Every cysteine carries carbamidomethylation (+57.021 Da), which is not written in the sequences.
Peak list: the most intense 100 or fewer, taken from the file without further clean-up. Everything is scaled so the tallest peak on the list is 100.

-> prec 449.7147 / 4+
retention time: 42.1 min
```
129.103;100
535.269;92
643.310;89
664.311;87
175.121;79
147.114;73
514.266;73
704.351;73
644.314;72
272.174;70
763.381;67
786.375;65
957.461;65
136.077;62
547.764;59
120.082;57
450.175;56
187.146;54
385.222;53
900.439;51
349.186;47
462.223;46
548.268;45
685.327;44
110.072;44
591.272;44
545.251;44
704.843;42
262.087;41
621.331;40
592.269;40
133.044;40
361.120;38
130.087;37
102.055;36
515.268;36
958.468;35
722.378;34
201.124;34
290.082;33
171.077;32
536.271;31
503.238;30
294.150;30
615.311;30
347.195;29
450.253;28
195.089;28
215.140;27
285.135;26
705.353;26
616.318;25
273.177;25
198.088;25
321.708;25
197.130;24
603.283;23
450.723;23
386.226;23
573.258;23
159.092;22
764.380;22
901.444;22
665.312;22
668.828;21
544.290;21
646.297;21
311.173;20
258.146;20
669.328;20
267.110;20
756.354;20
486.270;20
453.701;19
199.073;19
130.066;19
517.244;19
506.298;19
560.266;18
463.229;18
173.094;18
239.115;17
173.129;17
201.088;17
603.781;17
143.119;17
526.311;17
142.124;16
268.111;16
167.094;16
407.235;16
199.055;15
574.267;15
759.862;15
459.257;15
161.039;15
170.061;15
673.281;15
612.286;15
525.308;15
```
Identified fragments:
102.055,imm. E
110.072,imm. H
133.044,imm. C(cam)
159.092,imm. W
175.121,y1
349.186,y3
361.120,internal CEA
535.269,y4
536.271,y4 iso1
547.764,y9++
548.268,y9++ iso1
603.283,y10-H2O++
603.781,y10-H2O++ iso1
612.286,y10++
646.297,y5-H2O
664.311,y5
665.312,y5 iso1
668.828,y11++
669.328,y11++ iso1
704.351,y12++
759.862,y13-H2O++
763.381,y6
764.380,y6 iso1
900.439,y7
901.444,y7 iso1
957.461,y8
958.468,y8 iso1
Candidates, best first:
1. VCEALEHGHVEWSSR (99%)
Molecular formula: C76H114N24O25S; Calculated monoisotopic mass: 1794.8108 Da; Precursor mass error: +10.5 ppm; Bonds covered: 11 of 14; Source protein: Prolyl 3-hydroxylase OGFOD1 (OGFOD1, Q8N543)

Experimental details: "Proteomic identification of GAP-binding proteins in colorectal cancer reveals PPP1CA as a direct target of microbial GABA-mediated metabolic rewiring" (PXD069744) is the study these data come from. Origin (species): Homo sapiens. RKO lysates incubated with GAP or DMSO (DARTS), SDS-PAGE, in-gel reduction, alkylation and trypsin digestion; nanoLC C18 30-min gradient, data-dependent MS/MS on Orbitrap, label-free. Sample details: strain: RKO; material: cell lysate; health: colorectal cancer; treatment: vehicle (DMSO). Protease: trypsin. Peptides were fragmented with HCD and the spectra were recorded on Orbitrap Fusion Lumos.